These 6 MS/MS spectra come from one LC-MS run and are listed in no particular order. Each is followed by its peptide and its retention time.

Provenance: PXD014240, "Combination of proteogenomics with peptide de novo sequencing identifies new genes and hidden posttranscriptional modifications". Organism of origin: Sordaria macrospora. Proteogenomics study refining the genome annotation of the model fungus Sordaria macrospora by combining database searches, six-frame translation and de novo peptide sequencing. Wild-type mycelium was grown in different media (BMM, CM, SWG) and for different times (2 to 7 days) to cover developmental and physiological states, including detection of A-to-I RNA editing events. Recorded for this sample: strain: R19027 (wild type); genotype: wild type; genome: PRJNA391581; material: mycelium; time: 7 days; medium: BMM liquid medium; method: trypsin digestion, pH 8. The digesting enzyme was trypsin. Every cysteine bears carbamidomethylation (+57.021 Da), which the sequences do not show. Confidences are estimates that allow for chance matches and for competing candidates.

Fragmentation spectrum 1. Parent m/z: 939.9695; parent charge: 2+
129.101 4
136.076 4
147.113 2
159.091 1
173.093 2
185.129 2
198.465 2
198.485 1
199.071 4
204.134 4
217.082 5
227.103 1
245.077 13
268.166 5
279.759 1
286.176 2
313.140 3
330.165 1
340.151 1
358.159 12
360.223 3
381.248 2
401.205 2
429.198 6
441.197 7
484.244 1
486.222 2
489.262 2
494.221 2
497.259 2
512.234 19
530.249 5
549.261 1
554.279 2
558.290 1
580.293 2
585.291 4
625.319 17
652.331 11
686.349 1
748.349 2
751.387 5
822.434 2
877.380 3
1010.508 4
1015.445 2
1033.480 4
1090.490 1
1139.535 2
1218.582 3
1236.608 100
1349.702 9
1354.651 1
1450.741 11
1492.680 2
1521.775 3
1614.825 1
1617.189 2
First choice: N[Deamidated]ELATLPESTAVYEGVGK
Probability correct: 98%
Other contenders: none found
Identified fragments:
m/z 147.113: y1
m/z 204.134: y2
m/z 360.223: y4
m/z 489.262: y5
m/z 652.331: y6
m/z 822.434: y8
m/z 1010.508: y10
m/z 1236.608: y12
m/z 1349.702: y13
m/z 1450.741: y14
m/z 1521.775: y15
m/z 245.077: b2
m/z 358.159: b3
m/z 429.198: b4
m/z 530.249: b5
m/z 129.101: y1-H2O
m/z 286.176: y3-NH3
m/z 340.151: b3-H2O
m/z 512.234: b5-H2O
m/z 625.319: b6-H2O
m/z 217.082: a2
m/z 330.165: a3
m/z 401.205: a4
m/z 173.093: internal AT
m/z 185.129: internal LA
m/z 227.103: internal PE
m/z 486.222: internal PESTA
m/z 585.291: internal PESTAV
m/z 136.076: immonium Y
RT: 71.5 min

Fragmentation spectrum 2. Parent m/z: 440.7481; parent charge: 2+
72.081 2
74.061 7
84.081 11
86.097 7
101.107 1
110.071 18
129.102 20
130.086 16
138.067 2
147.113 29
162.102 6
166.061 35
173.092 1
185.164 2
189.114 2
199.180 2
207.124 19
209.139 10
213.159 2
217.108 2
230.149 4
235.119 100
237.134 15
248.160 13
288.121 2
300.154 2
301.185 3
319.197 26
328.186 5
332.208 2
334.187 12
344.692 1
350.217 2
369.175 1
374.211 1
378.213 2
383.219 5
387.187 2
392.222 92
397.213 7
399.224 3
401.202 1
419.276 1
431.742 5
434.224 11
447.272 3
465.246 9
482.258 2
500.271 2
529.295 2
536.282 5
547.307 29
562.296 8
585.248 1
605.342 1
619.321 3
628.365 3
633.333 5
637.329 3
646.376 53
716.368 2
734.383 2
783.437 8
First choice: PHVIDATK
Probability correct: 99%
Other contenders: none found
Identified fragments:
m/z 147.113: y1
m/z 248.160: y2
m/z 319.197: y3
m/z 434.224: y4
m/z 547.307: y5
m/z 646.376: y6
m/z 783.437: y7
m/z 392.222: y7++
m/z 235.119: b2
m/z 334.187: b3
m/z 447.272: b4
m/z 562.296: b5
m/z 633.333: b6
m/z 734.383: b7
m/z 129.102: y1-H2O
m/z 130.086: y1-NH3
m/z 230.149: y2-H2O
m/z 301.185: y3-H2O
m/z 529.295: y5-H2O
m/z 628.365: y6-H2O
m/z 383.219: y7-H2O++
m/z 217.108: b2-H2O
m/z 716.368: b7-H2O
m/z 207.124: a2
m/z 419.276: a4
m/z 605.342: a6
m/z 431.742: p-H2O++
m/z 173.092: internal AT
m/z 185.164: internal VI-CO
m/z 209.139: internal HV-CO
m/z 213.159: internal VI
m/z 237.134: internal HV
m/z 288.121: internal DAT
m/z 300.154: internal IDA
m/z 328.186: internal VID
m/z 350.217: internal HVI
m/z 399.224: internal VIDA
m/z 401.202: internal IDAT
m/z 465.246: internal HVID
m/z 72.081: immonium V
m/z 74.061: immonium T
m/z 84.081: immonium K-NH3
m/z 86.097: immonium L/I
m/z 101.107: immonium K
m/z 110.071: immonium H
RT: 23.7 min

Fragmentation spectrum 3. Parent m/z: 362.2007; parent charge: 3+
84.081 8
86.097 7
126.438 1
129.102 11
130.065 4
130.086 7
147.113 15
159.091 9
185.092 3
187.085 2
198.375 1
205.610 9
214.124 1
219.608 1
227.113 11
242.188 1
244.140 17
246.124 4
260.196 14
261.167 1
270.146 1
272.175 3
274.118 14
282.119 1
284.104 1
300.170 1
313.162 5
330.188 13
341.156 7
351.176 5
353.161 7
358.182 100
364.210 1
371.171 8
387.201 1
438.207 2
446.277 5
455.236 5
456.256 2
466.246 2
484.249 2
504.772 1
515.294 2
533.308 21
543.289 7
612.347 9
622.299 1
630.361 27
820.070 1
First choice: SRNPPSWLK
Probability correct: 99%
Other contenders: none found
Identified fragments:
m/z 147.113: y1
m/z 260.196: y2
m/z 446.277: y3
m/z 533.308: y4
m/z 630.361: y5
m/z 364.210: y6++
m/z 244.140: b2
m/z 358.182: b3
m/z 455.236: b4
m/z 129.102: y1-H2O
m/z 130.086: y1-NH3
m/z 242.188: y2-H2O
m/z 515.294: y4-H2O
m/z 612.347: y5-H2O
m/z 227.113: b2-NH3
m/z 341.156: b3-NH3
m/z 438.207: b4-NH3
m/z 219.608: b4-NH3++
m/z 622.299: b6-NH3
m/z 330.188: a3
m/z 185.092: internal PS
m/z 246.124: internal SW-CO
m/z 272.175: internal WL-CO
m/z 274.118: internal SW
m/z 300.170: internal WL
m/z 353.161: internal PSW-H2O
m/z 371.171: internal PSW
m/z 387.201: internal SWL
m/z 84.081: immonium K-NH3
m/z 86.097: immonium L/I
m/z 159.091: immonium W
RT: 17.0 min

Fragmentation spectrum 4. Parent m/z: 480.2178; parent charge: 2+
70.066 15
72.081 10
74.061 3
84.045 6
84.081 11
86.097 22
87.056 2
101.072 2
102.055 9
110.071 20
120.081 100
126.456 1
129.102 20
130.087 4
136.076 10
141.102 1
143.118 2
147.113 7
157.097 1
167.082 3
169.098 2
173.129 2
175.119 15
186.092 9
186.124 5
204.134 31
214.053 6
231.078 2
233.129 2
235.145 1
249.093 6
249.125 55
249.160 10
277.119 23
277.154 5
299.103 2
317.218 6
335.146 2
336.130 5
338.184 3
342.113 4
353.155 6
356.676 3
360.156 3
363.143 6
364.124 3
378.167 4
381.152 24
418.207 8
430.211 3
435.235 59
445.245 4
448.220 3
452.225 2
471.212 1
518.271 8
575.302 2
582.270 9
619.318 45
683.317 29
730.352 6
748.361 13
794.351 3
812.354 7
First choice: FETM[Oxidation]PYR
Probability correct: 99%
Other contenders: none found
Identified fragments:
m/z 175.119: y1
m/z 338.184: y2
m/z 435.235: y3
m/z 582.270: y4
m/z 683.317: y5
m/z 812.354: y6
m/z 277.119: b2
m/z 378.167: b3
m/z 418.207: y3-NH3
m/z 518.271: y4-CH4SO
m/z 619.318: y5-CH4SO
m/z 748.361: y6-CH4SO
m/z 794.351: y6-H2O
m/z 360.156: b3-H2O
m/z 249.125: a2
m/z 448.220: p-CH4SO++
m/z 471.212: p-H2O++
m/z 70.066: immonium P
m/z 74.061: immonium T
m/z 84.045: immonium E-H2O
m/z 102.055: immonium E
m/z 120.081: immonium F
m/z 136.076: immonium Y
RT: 17.2 min

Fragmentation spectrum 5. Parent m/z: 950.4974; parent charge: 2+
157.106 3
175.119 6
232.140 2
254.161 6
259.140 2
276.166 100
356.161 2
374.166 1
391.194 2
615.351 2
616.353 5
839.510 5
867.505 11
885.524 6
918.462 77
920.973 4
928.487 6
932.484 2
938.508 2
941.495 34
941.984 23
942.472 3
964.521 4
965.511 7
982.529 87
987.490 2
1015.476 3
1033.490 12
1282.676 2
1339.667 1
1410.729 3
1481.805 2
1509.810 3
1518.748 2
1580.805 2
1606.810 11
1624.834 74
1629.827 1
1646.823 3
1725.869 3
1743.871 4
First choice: RPQGITTIN[Deamidated]GGSVGAVDTR
Probability correct: 99%
Other contenders: none found
Identified fragments:
m/z 175.119: y1
m/z 276.166: y2
m/z 391.194: y3
m/z 918.462: y10
m/z 1033.490: y11
m/z 1646.823: y17
m/z 1743.871: y18
m/z 254.161: b2
m/z 867.505: b8
m/z 982.529: b9
m/z 1282.676: b13
m/z 1410.729: b15
m/z 1509.810: b16
m/z 1624.834: b17
m/z 1725.869: b18
m/z 259.140: y2-NH3
m/z 374.166: y3-NH3
m/z 1015.476: y11-H2O
m/z 964.521: b9-H2O
m/z 965.511: b9-NH3
m/z 1606.810: b17-H2O
m/z 839.510: a8
m/z 1481.805: a16
m/z 941.495: p-H2O++
m/z 941.984: p-NH3++
RT: 34.4 min

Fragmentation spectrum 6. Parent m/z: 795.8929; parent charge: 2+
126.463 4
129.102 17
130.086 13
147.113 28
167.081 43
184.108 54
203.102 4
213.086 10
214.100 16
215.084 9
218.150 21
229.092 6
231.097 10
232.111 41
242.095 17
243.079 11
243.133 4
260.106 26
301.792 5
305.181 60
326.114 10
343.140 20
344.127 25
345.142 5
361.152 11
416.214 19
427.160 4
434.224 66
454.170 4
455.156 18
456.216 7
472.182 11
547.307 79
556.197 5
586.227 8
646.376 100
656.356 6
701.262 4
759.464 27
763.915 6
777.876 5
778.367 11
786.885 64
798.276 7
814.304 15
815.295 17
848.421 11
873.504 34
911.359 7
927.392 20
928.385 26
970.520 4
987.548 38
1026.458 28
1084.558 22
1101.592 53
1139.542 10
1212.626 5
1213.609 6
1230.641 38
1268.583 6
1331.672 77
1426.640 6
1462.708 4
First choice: QMTENNNIVIESAK
Probability correct: 99%
Other contenders: none found
Identified fragments:
m/z 147.113: y1
m/z 218.150: y2
m/z 305.181: y3
m/z 434.224: y4
m/z 547.307: y5
m/z 646.376: y6
m/z 759.464: y7
m/z 873.504: y8
m/z 987.548: y9
m/z 1101.592: y10
m/z 1230.641: y11
m/z 1331.672: y12
m/z 1462.708: y13
m/z 260.106: b2
m/z 361.152: b3
m/z 129.102: y1-H2O
m/z 130.086: y1-NH3
m/z 416.214: y4-H2O
m/z 970.520: y9-NH3
m/z 1084.558: y10-NH3
m/z 1212.626: y11-H2O
m/z 1213.609: y11-NH3
m/z 242.095: b2-H2O
m/z 243.079: b2-NH3
m/z 343.140: b3-H2O
m/z 344.127: b3-NH3
m/z 472.182: b4-H2O
m/z 586.227: b5-H2O
m/z 701.262: b6-NH3
m/z 815.295: b7-NH3
m/z 927.392: b8-H2O
m/z 928.385: b8-NH3
m/z 1026.458: b9-H2O
m/z 1139.542: b10-H2O
m/z 1268.583: b11-H2O
m/z 232.111: a2
m/z 786.885: p-H2O++
m/z 203.102: internal TE-CO
m/z 213.086: internal TE-H2O
m/z 229.092: internal NN
m/z 231.097: internal TE
m/z 243.133: internal IE
m/z 345.142: internal TEN
m/z 456.216: internal NNNI
RT: 32.6 min